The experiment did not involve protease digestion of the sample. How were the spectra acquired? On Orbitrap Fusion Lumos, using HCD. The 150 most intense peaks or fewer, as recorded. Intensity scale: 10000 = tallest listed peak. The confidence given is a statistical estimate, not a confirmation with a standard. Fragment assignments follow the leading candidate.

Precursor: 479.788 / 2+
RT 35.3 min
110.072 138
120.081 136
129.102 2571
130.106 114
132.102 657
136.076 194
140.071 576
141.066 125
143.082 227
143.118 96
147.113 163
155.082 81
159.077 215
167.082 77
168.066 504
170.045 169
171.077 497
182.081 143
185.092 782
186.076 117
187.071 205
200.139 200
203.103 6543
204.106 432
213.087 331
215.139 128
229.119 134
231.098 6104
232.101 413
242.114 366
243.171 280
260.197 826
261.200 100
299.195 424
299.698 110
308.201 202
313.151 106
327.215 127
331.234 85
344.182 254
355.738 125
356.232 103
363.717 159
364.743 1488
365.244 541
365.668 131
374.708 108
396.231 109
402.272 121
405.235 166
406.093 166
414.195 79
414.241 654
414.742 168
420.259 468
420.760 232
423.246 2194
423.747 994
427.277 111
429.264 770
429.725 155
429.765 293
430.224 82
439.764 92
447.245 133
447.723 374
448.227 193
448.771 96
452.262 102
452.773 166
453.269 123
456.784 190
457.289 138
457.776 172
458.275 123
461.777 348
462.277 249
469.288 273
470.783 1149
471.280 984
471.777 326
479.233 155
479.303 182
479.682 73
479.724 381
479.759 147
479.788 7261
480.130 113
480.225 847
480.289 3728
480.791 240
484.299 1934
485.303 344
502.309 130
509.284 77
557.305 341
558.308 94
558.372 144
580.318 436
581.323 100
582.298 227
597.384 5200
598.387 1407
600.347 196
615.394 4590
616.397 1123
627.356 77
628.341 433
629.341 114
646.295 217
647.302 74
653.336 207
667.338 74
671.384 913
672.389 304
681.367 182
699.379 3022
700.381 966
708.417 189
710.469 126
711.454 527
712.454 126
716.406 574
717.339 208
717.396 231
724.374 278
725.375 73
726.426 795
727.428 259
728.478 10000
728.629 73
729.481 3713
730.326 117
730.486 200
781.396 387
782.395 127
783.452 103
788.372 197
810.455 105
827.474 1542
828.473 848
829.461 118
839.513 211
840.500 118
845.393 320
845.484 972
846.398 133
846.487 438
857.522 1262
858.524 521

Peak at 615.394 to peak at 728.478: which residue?
A difference of 113.084 is observed; it matches leucine or isoleucine (L/I), residue mass 113.084.

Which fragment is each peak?
132.102 y1 +L, 260.197 y2 +K, 331.234 y3 +A, 402.272 y4 +A, 558.372 y5 +R, 615.394 y6 +G, 308.201 y6 2+, 728.478 y7 +L, 364.743 y7 2+, 857.522 y8 +E, 429.264 y8 2+, 231.098 b2 +TE, 344.182 b3 +L, 557.305 b5 +GR, 628.341 b6 +A, 699.379 b7 +A, 827.474 b8 +K, 414.241 b8 2+, 243.171 y2-NH3, 711.454 y7-NH3, 356.232 y7-NH3 2+, 839.513 y8-H2O, 840.500 y8-NH3, 420.259 y8-H2O 2+, 213.087 b2-H2O, 681.367 b7-H2O, 810.455 b8-NH3, 405.235 b8-H2O 2+, 203.103 a2, 600.347 a6, 671.384 a7, 470.783 precursor-H2O 2+, 479.788 precursor 2+, 143.082 int. AA, 200.139 int. AK, 327.215 int. LGR, 427.277 int. RAAK, 204.106 a2 13C, 232.101 b2 13C, 261.200 y2 13C, 365.244 y7 2+ 13C, 414.742 b8 2+ 13C, 420.760 y8-H2O 2+ 13C, 429.765 y8 2+ 13C, 471.280 precursor-H2O 2+ 13C, 471.777 precursor-H2O 2+ 13C2, 480.289 precursor 2+ 13C, 480.791 precursor 2+ 13C2, 558.308 b5 13C, 616.397 y6 13C, 629.341 b6 13C, 672.389 a7 13C, 700.381 b7 13C, 712.454 y7-NH3 13C, 729.481 y7 13C, 730.486 y7 13C2, 828.473 b8 13C, 858.524 y8 13C

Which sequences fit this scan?
TELGRAAKL
Assignment confidence: 0.99

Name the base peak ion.
At m/z 728.478 the ion is y7, which denotes the last 7 residues (LGRAAKL), charge 1+.

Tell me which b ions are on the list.
b2, b3, b5, b6, b7 and b8.

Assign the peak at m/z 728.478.
What appears at m/z 728.478 is y7, namely the last 7 residues (LGRAAKL), charge 1+.

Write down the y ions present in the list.
y1, y2, y3, y4, y5, y6, y7 and y8.